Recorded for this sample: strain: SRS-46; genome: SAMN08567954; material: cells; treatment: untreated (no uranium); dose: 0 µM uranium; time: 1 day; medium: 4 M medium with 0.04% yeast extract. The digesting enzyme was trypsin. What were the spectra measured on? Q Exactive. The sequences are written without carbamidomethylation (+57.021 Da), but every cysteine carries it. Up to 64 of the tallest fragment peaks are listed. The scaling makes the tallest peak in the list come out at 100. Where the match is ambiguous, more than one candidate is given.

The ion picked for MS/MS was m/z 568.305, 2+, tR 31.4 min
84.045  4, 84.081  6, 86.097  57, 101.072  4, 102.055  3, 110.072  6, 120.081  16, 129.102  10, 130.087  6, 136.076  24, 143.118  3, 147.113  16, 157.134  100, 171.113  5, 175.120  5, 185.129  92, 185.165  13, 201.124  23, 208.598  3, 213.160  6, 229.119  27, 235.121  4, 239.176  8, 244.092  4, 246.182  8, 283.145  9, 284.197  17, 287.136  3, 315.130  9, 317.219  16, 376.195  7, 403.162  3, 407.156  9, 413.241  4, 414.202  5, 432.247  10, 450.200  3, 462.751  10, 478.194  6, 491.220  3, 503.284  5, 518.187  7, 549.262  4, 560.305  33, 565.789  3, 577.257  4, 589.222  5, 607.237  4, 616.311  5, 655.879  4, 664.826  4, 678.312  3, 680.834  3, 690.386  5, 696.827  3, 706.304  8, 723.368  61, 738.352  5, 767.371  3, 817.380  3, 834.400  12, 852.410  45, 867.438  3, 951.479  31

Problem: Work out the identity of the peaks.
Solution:
157.134  a(2)
185.129  b(2)
723.368  y(7)
86.097  imm(L/I)
852.410  y(8)
560.305  y(6)
951.479  y(9)
229.119  internal-VE
136.076  imm(Y)
201.124  internal-VE-CO
284.197  b(3)
317.219  y(3)
147.113  y(1)
185.165  internal-LV-CO
834.400  y(8)-H2O
432.247  y(4)
129.102  y(1)-H2O
315.130  internal-GADA
407.156  internal-YGAD
246.182  y(2)
130.087  y(1)-NH3
84.081  imm(K-NH3)
213.160  internal-LV
503.284  y(5)
171.113  internal-AV
413.241  b(4)
244.092  internal-GAD
84.045  imm(E-H2O)
143.118  internal-AV-CO
102.055  imm(E)

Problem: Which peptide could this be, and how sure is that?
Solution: ALVEYGADAVK
Posterior probability: 99%
Other candidates: none

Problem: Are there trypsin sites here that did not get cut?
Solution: It has none.

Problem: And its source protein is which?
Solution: Inosine-5'-monophosphate dehydrogenase (guaB, A0AA88Z1P6, Burkholderia cepacia), residues 284 to 294 (shared; other genes: 1).

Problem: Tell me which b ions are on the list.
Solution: b2, b3 and b4.

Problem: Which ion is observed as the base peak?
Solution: What appears at m/z 157.134 is a(2), namely the first 2 residues (AL), charge 1+, minus CO.